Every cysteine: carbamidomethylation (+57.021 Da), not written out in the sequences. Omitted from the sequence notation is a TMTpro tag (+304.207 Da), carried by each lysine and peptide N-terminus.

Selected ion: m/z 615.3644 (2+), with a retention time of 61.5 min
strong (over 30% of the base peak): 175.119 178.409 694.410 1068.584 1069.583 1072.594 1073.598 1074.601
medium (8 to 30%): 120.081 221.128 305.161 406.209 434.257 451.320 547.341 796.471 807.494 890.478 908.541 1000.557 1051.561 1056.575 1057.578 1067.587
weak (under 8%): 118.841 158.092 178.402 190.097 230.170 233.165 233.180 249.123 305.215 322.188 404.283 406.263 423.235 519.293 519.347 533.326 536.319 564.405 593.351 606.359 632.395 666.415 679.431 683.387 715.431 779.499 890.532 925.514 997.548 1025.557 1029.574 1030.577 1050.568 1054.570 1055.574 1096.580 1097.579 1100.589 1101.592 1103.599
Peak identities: 175.12 y1 +R, 322.19 y2 +F, 423.24 y3 +T, 536.32 y4 +I, 683.39 y5 +F, 796.47 y6 +I, 434.26 b1 +E, 547.34 b2 +I, 694.41 b3 +F, 807.49 b4 +I, 908.54 b5 +T, 158.09 y1-NH3, 305.16 y2-NH3, 406.21 y3-NH3, 519.29 y4-NH3, 890.53 b5-H2O, 406.26 a1, 519.35 a2, 666.42 a3, 779.50 a4, 606.36 precursor-H2O++, 120.08 immonium F, 305.22 whole tag
Best hit: EIFITFR
Assignment confidence: 99%
PTMs: only the fixed ones; Cleavages seen: 6 of 6; Protein: DnaJ homolog subfamily A member 3, mitochondrial (DNAJA3, Q96EY1); Protein positions: 326-332; Taxon: Homo sapiens

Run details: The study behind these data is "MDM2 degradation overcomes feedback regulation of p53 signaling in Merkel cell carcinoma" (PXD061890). The sample originates from Homo sapiens. Enzyme: trypsin. Peptides were fragmented with HCD and the spectra were recorded on Orbitrap Fusion Lumos.